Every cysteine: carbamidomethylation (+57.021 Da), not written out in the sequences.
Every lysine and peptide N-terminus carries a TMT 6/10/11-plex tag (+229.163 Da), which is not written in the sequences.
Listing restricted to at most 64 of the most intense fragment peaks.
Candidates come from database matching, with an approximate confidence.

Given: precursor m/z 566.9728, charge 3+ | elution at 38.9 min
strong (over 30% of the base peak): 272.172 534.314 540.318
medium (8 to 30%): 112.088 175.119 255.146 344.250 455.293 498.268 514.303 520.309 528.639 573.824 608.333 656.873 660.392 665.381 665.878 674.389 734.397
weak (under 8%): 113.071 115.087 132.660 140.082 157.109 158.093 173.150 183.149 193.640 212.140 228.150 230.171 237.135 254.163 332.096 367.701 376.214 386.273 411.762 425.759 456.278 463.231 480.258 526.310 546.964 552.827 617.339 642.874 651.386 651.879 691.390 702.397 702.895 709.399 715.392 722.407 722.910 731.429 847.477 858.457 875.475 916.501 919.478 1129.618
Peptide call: RS[Phospho]PLGQPRPEPR
Posterior probability: 99%
Next best: none in contention
Mods: phosphorylation on S2 | Elemental formula: C67[13C]4H121N23[15N]O22P | Precursor mass error: +2.1 ppm | Intensity explained: 51% | Bond coverage: 6 of 11 | Protein: Dendrin (Ddn, Q80TS7) | Residues: 137-148 | Organism: Mus musculus | Order not shown by the fragments: P3-Q6, P7-R8, P9-E10
Ions assigned: 112.088 is Imm-R-NH3 | 157.109 is y1-H2O | 158.093 is y1-NH3 | 175.119 is y1 | 193.640 is b1^2+ | 228.150 is b2-H3PO4^2+ | 230.171 is tag ion | 254.163 is y2-H2O | 255.146 is y2-NH3 | 272.172 is y2 | 367.701 is y6-NH3^2+ | 376.214 is y6^2+ | 386.273 is b1 | 425.759 is b6-H3PO4^2+ | 455.293 is b2-H3PO4 | 480.258 is y4-H2O | 498.268 is y4 | 534.314 is precursor-H3PO4^3+ | 573.824 is y10^2+ | 608.333 is y11-H3PO4^2+ | 665.381 is b10-H3PO4^2+ | 734.397 is y6-NH3 | 919.478 is y8-NH3 | 1129.618 is y10-NH3

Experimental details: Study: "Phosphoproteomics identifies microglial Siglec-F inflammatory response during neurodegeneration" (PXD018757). In terms of species, the sample is from Mus musculus. Conditions of this sample: method: TMT labelled, phosphopeptide enrichment, LC-MS/MS. Protease: trypsin. Precursors were fragmented using HCD.